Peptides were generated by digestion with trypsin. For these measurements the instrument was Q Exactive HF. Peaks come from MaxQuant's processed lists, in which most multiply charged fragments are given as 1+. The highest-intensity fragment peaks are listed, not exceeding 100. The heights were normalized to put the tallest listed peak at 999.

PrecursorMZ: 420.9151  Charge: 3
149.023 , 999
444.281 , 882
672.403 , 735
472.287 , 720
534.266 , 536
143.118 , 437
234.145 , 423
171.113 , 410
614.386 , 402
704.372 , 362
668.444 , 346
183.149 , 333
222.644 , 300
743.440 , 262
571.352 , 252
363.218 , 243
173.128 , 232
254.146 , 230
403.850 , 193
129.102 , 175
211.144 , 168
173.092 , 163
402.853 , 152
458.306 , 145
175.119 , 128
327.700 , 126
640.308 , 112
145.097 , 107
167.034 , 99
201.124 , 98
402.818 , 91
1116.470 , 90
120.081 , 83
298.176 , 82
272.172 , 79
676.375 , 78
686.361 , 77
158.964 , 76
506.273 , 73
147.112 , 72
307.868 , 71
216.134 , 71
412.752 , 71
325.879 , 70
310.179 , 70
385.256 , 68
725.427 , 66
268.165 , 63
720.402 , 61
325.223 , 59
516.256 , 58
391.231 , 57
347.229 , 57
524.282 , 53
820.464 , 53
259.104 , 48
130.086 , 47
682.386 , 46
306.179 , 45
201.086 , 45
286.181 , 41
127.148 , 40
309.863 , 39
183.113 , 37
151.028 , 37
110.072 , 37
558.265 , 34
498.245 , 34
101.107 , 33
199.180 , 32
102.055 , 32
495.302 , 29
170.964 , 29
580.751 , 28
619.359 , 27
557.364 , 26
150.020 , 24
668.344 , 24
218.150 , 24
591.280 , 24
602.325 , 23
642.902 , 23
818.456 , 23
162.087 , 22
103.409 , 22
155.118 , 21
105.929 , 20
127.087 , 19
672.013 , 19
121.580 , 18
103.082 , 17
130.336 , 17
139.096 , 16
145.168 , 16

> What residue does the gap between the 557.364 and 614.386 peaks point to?
The two peaks differ by 57.022; this matches glycine (G), residue mass 57.021.

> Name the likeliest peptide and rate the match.
KFGGSGLGLPISK
Chance of being right: 99%

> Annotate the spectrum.
y1 147.11
y2 234.15
y3 347.23
y4 444.28
y4^2 222.64
y5 557.36
y6 614.39
b6 534.27
b8 704.37
y1-H2O 129.10
y1-NH3 130.09
y2-H2O 216.13
b6-H2O 516.26
b8-H2O 686.36
a1 101.11
a6 506.27
a8 676.38
GGSG internal 259.10
GLP internal 268.17
PIS internal 298.18
Imm-F 120.08

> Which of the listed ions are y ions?
y1, y2, y3, y4, y5 and y6.

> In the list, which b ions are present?
b6 and b8.

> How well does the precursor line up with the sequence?
Calculated m/z 420.9152 implies an error of -0.2 ppm.

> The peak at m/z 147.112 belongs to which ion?
The identity of the m/z 147.112 peak is y1: the last residue (K), charge 1+.